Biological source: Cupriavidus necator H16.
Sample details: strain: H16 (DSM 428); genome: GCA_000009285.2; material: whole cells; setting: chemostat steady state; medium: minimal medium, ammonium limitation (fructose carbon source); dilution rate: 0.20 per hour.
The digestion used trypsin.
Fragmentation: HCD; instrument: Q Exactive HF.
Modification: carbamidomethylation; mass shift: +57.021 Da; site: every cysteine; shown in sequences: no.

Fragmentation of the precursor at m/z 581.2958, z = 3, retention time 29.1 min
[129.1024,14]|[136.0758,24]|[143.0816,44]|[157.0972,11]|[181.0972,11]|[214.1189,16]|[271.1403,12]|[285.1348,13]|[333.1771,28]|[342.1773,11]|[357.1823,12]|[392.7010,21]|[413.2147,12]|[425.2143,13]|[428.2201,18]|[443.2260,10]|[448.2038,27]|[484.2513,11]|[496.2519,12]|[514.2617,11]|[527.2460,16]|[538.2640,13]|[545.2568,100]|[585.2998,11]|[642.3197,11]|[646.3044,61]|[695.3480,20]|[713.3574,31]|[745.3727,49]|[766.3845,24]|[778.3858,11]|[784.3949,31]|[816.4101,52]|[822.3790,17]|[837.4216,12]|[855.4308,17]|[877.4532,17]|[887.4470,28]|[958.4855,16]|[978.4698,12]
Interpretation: AAAGTAAAAGAAAAVTPN(deam)GEK, probability 0.98
PTMs: deamidation on N18
Monoisotopic mass: 1740.8642 Da
Error: +0.8 ppm
Share of listed intensity explained: 74%
Bonds covered: 15 of 20
Observed mass: 1740.866 Da
Order taken from the database: T5-A6, A9-G10, G19-K21
Peak assignments: y3 at 333.1771 | y4 at 448.2038 | y5 at 545.2568 | y6 at 646.3044 | y7 at 745.3727 | y8 at 816.4101 | y9 at 887.4470 | y10 at 958.4855 | b2 at 143.0816 | b3 at 214.1189 | b4 at 271.1403 | b6 at 443.2260 | b7 at 514.2617 | b8 at 585.2998 | b10 at 713.3574 | b11 at 784.3949 | b12 at 855.4308 | y1-H2O at 129.1024 | y5-H2O at 527.2460 | b6-H2O at 425.2143 | b7-H2O at 496.2519 | b10-H2O at 695.3480 | b11-H2O at 766.3845 | b12-H2O at 837.4216